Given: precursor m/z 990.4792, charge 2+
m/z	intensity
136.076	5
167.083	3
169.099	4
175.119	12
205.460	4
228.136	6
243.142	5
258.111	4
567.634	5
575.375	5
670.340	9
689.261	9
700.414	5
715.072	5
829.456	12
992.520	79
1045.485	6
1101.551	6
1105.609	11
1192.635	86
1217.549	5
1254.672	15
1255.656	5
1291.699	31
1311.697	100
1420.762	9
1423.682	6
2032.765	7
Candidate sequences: {"LDSDEEVSIYEAGGVLQR": "probable, 90%"}
Share of listed intensity explained: 57%
Backbone bonds with an ion: 8 of 17
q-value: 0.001
Order taken from the database: L1-E5, A12-Q17
Ions assigned: 136.08: imm Y; 175.12: y1; 258.11: int. EAG; 689.26: b6; 700.41: y7; 829.46: y8; 992.52: y9; 1105.61: y10; 1192.64: y11; 1291.70: y12; 1420.76: y13

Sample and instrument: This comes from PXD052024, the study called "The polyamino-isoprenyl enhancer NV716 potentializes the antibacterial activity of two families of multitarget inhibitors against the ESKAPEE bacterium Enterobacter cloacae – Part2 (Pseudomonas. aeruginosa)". The analysed material came from Pseudomonas aeruginosa BWHPSA046. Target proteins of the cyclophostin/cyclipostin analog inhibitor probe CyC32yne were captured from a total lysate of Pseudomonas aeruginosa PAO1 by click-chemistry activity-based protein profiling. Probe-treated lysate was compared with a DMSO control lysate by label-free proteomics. Sample conditions: strain: PAO1; material: total cell lysate; extract: streptavidin enrichment of desthiobiotin-clicked proteins. enzyme=trypsin. MS instrument: Q Exactive Plus. Fragments with a clear isotope pattern were recalculated as singly charged ions.